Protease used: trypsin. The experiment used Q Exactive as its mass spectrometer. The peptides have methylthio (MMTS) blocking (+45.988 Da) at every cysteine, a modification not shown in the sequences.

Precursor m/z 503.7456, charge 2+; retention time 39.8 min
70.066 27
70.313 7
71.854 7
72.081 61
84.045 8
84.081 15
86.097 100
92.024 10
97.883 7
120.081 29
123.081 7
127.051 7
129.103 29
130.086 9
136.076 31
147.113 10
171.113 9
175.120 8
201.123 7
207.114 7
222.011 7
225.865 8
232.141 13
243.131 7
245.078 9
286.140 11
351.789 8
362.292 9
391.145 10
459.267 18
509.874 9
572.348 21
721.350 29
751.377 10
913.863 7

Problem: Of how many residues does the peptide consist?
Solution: Its length is 9 residues.

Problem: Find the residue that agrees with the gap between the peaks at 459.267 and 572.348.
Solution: The gap equals 113.081 and corresponds to leucine or isoleucine (L/I), which has a residue mass of 113.084.

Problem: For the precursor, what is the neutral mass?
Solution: Using (m/z − 1.00728) × 2, the mass is 1005.477 Da.

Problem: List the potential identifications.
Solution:
1. GDLCIQVGR - 0.99

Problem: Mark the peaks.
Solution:
- imm(L/I), 86.097
- imm(V), 72.081
- y6, 721.350
- y5, 572.348
- y4, 459.267
- y2, 232.141
- b3, 286.140
- int. CIQ, 391.145
- y1, 175.120
- imm(Q-NH3), 84.045

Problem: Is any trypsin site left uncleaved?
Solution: Count: 0.

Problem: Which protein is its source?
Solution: Nucleoside diphosphate kinase (LOC103518886, A0A1S3DHQ1), residues 123 to 131 (shared; other genes: 1).